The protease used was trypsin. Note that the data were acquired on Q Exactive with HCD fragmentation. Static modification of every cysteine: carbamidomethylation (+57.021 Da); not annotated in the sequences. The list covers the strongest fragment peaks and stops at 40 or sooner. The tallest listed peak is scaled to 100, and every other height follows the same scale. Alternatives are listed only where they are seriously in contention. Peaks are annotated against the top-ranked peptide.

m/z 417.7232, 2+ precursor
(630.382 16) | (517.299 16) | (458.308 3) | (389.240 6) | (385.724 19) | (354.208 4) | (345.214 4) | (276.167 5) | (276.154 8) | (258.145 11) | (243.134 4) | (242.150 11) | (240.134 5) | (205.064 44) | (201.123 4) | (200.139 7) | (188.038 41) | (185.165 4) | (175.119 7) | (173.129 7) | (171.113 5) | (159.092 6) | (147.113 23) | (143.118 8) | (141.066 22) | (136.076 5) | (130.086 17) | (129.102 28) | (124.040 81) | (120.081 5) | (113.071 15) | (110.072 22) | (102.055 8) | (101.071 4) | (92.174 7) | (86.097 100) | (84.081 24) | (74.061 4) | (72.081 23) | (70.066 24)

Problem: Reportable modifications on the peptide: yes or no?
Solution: Yes, namely oxidation on M2.

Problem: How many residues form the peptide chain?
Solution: It contains 8 residues.

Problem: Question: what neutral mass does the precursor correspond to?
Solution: 833.432 Da, the result of (m/z minus 1.00728) times 2.

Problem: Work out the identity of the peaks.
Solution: 84.08 = immonium K-17; 86.10 = immonium L/I; 102.06 = immonium E; 129.10 = y1-18; 130.09 = y1-17; 141.07 = b2-64; 147.11 = y1; 205.06 = b2; 242.15 = internal LGA; 258.15 = y2-18; 276.15 = y2; 385.72 = prec-64^2+; 389.24 = y3; 517.30 = y5; 630.38 = y6

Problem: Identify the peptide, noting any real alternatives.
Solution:
#1 GM[+15.9949]LGALEK (prob. 0.99)